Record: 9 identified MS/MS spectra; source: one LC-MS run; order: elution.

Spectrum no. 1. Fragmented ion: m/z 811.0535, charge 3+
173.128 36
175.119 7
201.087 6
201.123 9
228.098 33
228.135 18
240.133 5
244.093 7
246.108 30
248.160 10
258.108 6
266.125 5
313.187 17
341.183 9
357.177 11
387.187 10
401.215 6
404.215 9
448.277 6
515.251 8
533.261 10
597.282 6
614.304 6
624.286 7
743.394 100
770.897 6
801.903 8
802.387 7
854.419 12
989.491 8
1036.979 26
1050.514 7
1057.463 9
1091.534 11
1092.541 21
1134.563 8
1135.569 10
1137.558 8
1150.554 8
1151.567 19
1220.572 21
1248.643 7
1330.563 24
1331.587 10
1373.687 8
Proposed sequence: SASISGISDHQQEGYQPLEQEK
Confidence: 0.90
Chemical formula: C102H159N29O40; Precursor error: +3.6 ppm; Cleavages seen: 7 of 21; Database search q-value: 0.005; Protein's organism: Saccharomyces cerevisiae
Explained peaks:
* 743.394 = y6
* 173.128 = int SI-CO
* 228.098 = b3-H2O
* 246.108 = b3
* 1036.979 = y18²⁺
* 1220.572 = y10
* 854.419 = y7-NH3
* 1091.534 = y9
* 533.261 = y4
* 387.187 = y3-NH3
* 201.123 = int SI
* 341.183 = b4-H2O
* 404.215 = y3
* 515.251 = y4-H2O
* 597.282 = b12-H2O²⁺
* 258.108 = int QE
* 266.125 = int HQ

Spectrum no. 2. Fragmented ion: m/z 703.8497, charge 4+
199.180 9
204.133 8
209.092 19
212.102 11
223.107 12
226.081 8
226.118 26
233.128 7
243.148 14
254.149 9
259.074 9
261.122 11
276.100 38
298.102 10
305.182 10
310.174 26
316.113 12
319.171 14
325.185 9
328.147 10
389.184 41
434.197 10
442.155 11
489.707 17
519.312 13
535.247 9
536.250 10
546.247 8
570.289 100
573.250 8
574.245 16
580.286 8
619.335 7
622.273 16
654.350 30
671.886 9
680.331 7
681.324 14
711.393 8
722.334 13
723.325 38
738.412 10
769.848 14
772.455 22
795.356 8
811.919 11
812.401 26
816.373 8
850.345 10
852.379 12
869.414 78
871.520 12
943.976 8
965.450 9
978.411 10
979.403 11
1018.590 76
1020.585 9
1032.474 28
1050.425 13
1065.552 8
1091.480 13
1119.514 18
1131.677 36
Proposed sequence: NKPTEPDNKLVAISDASYGNQPYYK
Confidence: 0.90
Chemical formula: C125H190N32O42; Precursor error: -0.7 ppm; Cleavages seen: 9 of 24; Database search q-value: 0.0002
Explained peaks:
* 570.289 = b5
* 869.414 = y7
* 389.184 = int QPY
* 654.350 = b12²⁺
* 1032.474 = y8
* 812.401 = y6
* 310.174 = y2
* 226.118 = b2-NH3
* 1119.514 = y9
* 243.148 = b2
* 681.324 = y5-NH3
* 852.379 = y7-NH3
* 811.919 = b15²⁺
* 328.147 = int PTE
* 795.356 = y6-NH3

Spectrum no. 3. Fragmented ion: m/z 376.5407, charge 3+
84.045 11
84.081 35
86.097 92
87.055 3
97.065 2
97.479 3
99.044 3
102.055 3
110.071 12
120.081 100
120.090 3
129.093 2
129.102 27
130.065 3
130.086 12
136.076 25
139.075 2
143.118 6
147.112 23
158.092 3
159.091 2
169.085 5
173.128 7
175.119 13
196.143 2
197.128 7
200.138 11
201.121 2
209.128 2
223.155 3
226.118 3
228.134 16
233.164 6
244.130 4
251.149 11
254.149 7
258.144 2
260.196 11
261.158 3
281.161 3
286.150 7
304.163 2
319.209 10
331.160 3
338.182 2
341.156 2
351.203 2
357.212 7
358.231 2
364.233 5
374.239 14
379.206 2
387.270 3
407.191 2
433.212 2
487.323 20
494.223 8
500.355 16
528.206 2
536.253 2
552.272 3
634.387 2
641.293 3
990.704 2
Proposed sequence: DKSYFLNLK
Confidence: 0.99
Chemical formula: C53H82N12O15; Precursor error: -1.8 ppm; Cleavages seen: 7 of 8; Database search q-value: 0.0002; Protein's organism: Saccharomyces cerevisiae
Explained peaks:
* 120.081 = Imm-F
* 86.097 = Imm-L/I
* 84.081 = Imm-K-NH3
* 129.102 = y1-H2O
* 136.076 = Imm-Y
* 147.112 = y1
* 487.323 = y4
* 228.134 = int LN
* 374.239 = y3
* 130.086 = y1-NH3
* 200.138 = int LN-CO
* 260.196 = y2
* 494.223 = b4
* 357.212 = y3-NH3
* 233.164 = int FL-CO
* 244.130 = b2
* 226.118 = b2-H2O
* 261.158 = int FL
* 331.160 = b3
* 87.055 = Imm-N
* 641.293 = b5
* 634.387 = y5

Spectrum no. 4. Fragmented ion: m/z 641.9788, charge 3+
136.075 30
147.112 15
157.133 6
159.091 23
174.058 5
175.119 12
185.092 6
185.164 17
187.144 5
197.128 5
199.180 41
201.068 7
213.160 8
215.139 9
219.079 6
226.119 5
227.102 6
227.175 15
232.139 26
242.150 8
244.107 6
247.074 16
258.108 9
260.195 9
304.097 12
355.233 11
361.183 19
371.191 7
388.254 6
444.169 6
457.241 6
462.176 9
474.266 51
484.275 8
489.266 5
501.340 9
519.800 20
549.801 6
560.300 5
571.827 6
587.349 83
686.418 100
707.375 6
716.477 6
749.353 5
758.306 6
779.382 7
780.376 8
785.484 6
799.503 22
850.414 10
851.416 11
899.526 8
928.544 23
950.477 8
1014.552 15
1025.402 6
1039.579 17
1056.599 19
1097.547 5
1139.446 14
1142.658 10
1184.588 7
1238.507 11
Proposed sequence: MDGWYEKDNVVILEGR
Confidence: 0.99
Chemical formula: C85H130N22O27S; Precursor error: -2.6 ppm; Cleavages seen: 12 of 15; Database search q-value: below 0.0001; Protein's organism: Saccharomyces cerevisiae
Explained peaks:
* 686.418 = y6
* 587.349 = y5
* 474.266 = y4
* 199.180 = int IL-CO
* 136.075 = Imm-Y
* 232.139 = y2
* 159.091 = Imm-W
* 361.183 = y3
* 185.164 = int VI-CO
* 247.074 = b2
* 227.175 = int IL
* 1014.552 = y9
* 1139.446 = b9
* 175.119 = y1
* 304.097 = b3
* 1238.507 = b10
* 1142.658 = y10
* 899.526 = y8
* 213.160 = int VI
* 219.079 = a2
* 1025.402 = b8
* 244.107 = int GW
* 571.827 = y10²⁺
* 457.241 = y4-NH3
* 785.484 = y7

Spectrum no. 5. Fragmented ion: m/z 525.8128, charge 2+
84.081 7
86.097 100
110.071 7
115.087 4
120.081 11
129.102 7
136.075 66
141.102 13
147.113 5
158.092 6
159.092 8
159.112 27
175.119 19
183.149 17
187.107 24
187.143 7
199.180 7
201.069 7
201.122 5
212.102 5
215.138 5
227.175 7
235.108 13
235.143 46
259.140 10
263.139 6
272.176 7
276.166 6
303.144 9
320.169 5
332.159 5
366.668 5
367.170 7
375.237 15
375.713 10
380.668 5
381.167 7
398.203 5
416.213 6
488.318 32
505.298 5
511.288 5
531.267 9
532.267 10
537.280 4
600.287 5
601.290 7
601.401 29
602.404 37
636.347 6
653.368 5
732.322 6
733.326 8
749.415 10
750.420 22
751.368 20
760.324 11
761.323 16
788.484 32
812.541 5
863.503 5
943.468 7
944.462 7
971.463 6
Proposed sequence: YVSLNTLLK
Confidence: 0.90
Chemical formula: C49H83N11O14; Precursor error: -1.0 ppm; Cleavages seen: 2 of 8; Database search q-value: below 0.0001; Protein's organism: Saccharomyces cerevisiae
Explained peaks:
* 86.097 = Imm-L/I
* 136.075 = Imm-Y
* 235.143 = a2
* 788.484 = y7
* 129.102 = y1-H2O
* 84.081 = Imm-K-NH3
* 263.139 = b2
* 416.213 = int SLNT
* 147.113 = y1
* 332.159 = b3-H2O

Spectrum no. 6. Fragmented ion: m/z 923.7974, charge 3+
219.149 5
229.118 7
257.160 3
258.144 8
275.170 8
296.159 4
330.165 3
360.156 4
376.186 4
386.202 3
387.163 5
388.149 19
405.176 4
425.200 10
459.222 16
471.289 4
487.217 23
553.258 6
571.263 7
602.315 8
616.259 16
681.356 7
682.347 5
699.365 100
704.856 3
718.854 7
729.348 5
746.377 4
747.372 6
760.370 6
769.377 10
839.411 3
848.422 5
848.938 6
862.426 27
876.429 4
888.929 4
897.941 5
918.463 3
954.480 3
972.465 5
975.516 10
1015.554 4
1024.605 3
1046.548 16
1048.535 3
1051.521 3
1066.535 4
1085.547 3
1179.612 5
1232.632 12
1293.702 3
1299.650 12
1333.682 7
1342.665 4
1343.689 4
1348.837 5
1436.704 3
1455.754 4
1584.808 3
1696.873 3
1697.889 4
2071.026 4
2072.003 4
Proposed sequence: [Gln->pyro-Glu]-QEFVEIKDIVDHTWALYPPTEQK
Confidence: 0.99
Chemical formula: C129H189N29O39; Precursor error: +0.2 ppm; Cleavages seen: 15 of 22; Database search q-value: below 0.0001; Protein's organism: Saccharomyces cerevisiae
Explained peaks:
* 699.365 = y6
* 862.426 = y7
* 487.217 = b4
* 388.149 = b3
* 1046.548 = y9
* 459.222 = a4
* 616.259 = b5
* 1232.632 = y10
* 1299.650 = b11
* 975.516 = y8
* 769.377 = b13²⁺
* 425.200 = int PPTE
* 602.315 = y5
* 258.144 = y2-NH3
* 275.170 = y2
* 229.118 = int VE
* 681.356 = y6-H2O
* 1333.682 = y11
* 718.854 = b12²⁺
* 553.258 = int PPTEQ
* 760.370 = b13-H2O²⁺
* 972.465 = b8
* 682.347 = y6-NH3
* 897.941 = b15²⁺
* 729.348 = b6
* 376.186 = int EFV
* 2071.026 = b17
* 296.159 = int PPT
* 360.156 = a3
* 888.929 = b15-H2O²⁺
* 386.202 = y3-H2O
* 257.160 = y2-H2O
* 1085.547 = b9
* 1436.704 = b12
* 954.480 = b16²⁺

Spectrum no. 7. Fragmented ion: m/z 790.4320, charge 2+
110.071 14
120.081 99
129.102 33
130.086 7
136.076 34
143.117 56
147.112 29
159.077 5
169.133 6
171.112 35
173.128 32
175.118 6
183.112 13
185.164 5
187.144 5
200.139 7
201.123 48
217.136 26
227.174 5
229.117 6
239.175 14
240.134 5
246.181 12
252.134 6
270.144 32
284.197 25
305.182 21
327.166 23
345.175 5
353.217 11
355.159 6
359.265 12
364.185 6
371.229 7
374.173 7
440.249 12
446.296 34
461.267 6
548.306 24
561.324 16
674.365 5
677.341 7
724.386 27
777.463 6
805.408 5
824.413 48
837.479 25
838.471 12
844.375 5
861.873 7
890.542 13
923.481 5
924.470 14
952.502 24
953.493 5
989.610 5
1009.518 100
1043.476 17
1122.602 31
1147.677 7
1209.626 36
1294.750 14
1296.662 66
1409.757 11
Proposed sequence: GIISSLGDLYDSLVK
Confidence: 0.99
Chemical formula: C71H118N16O24; Precursor error: -0.7 ppm; Cleavages seen: 12 of 14; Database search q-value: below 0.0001; Protein's organism: Saccharomyces cerevisiae
Explained peaks:
* 1009.518 = y9
* 1296.662 = y12
* 143.117 = a2
* 201.123 = int IS
* 1209.626 = y11
* 171.112 = b2
* 136.076 = Imm-Y
* 446.296 = y4
* 129.102 = y1-H2O
* 173.128 = int IS-CO
* 1122.602 = y10
* 147.112 = y1
* 724.386 = y6
* 284.197 = b3
* 952.502 = y8
* 561.324 = y5
* 183.112 = int IS-H2O
* 246.181 = y2
* 838.471 = b9-H2O
* 440.249 = b5-H2O
* 359.265 = y3
* 353.217 = b4-H2O
* 1409.757 = y13
* 130.086 = y1-NH3
* 371.229 = b4
* 229.117 = int DL
* 345.175 = int SSLG
* 227.174 = int II

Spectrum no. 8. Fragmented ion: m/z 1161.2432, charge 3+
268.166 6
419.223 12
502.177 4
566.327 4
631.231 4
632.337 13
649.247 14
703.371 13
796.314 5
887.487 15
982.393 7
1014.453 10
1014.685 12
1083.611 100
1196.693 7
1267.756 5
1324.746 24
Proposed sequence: EDQEFFWNNLDSIDAFSVGALPVALANVTGNK
Confidence: 0.90
Chemical formula: C157H233N39O51; Precursor error: +6.9 ppm; Cleavages seen: 11 of 31; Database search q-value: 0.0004; Protein's organism: Saccharomyces cerevisiae
Explained peaks:
* 1083.611 = y11
* 1324.746 = y14
* 887.487 = y9
* 649.247 = b5
* 632.337 = y6
* 703.371 = y7
* 419.223 = y4
* 1196.693 = y12
* 982.393 = b7
* 268.166 = int PVA
* 796.314 = b6
* 631.231 = b5-H2O
* 566.327 = int PVALAN
* 502.177 = b4

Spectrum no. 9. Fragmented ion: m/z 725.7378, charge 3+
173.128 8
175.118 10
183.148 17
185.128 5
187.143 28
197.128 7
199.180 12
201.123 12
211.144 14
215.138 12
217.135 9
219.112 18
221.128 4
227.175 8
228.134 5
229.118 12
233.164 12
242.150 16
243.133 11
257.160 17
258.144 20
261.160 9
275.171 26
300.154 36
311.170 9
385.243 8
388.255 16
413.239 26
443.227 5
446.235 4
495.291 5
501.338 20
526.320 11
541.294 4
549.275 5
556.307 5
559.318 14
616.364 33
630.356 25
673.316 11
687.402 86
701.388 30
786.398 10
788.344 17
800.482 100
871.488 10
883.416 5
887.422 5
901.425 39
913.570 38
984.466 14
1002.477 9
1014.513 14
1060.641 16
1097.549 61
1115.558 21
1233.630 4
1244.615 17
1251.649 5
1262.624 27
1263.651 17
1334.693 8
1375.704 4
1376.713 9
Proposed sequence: LPPFTTEDLTFLIADLIQK
Confidence: 0.98
Chemical formula: C103H163N21O30; Precursor error: +1.9 ppm; Cleavages seen: 13 of 18; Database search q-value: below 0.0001; Protein's organism: Saccharomyces cerevisiae
Explained peaks:
* 800.482 = y7
* 687.402 = y6
* 1097.549 = b10-H2O
* 901.425 = b8
* 913.570 = y8
* 300.154 = int IAD
* 616.364 = y5
* 187.143 = int LT-CO
* 1262.624 = b11
* 275.171 = y2
* 413.239 = int LIAD
* 1115.558 = b10
* 501.338 = y4
* 258.144 = y2-NH3
* 183.148 = a2
* 257.160 = y2-H2O
* 1244.615 = b11-H2O
* 242.150 = int IQ
* 1060.641 = y9
* 388.255 = y3
* 1014.513 = b9
* 211.144 = b2
* 215.138 = int LT
* 199.180 = int LI-CO
* 201.123 = int DL-CO
* 233.164 = int FL-CO
* 229.118 = int DL
* 673.316 = int PPFTTE
* 786.398 = b7
* 261.160 = int FL
* 227.175 = int LI
* 197.128 = int LT-H2O
* 443.227 = int PPFT
* 185.128 = int IA
* 883.416 = b8-H2O
* 556.307 = b5
* 1375.704 = b12

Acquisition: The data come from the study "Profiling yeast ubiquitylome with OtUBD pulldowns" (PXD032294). The biological material was derived from Saccharomyces cerevisiae. Experimental condition: material: whole cell lysate, affinity pulldown eluate; medium: YPD; time: mid-exponential phase. Proteolysis: trypsin. Instrument of acquisition: Q Exactive.